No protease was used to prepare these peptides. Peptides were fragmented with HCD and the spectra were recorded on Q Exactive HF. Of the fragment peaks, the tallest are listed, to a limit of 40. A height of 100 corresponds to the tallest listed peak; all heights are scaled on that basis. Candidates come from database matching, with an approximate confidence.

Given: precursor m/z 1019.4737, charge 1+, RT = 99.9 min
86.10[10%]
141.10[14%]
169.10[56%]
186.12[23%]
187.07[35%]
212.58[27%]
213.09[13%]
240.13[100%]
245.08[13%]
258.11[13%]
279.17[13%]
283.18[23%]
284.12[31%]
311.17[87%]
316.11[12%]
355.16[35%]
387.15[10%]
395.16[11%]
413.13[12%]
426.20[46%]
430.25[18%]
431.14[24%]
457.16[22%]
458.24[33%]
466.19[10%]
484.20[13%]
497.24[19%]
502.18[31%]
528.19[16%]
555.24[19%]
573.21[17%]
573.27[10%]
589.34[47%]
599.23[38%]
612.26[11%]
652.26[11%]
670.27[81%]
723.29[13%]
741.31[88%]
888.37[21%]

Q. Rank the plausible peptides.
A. GEEDPAAAFL, near certain, 99%

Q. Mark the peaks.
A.
  240.13 PAA internal
  741.31 b8
  311.17 PAAA internal
  670.27 b7
  589.34 y6
  599.23 b6
  187.07 b2
  355.16 DPAA internal
  458.24 PAAAF internal
  284.12 DPA internal
  431.14 b4
  888.37 b9
  528.19 b5
  723.29 b8-H2O
  279.17 y2
  316.11 b3
  652.26 b7-H2O
  86.10 immonium L/I

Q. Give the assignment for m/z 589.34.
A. m/z 589.34 is assigned as y6, that is, the last 6 residues (PAAAFL), charge 1+.

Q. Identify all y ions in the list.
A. y2 and y6.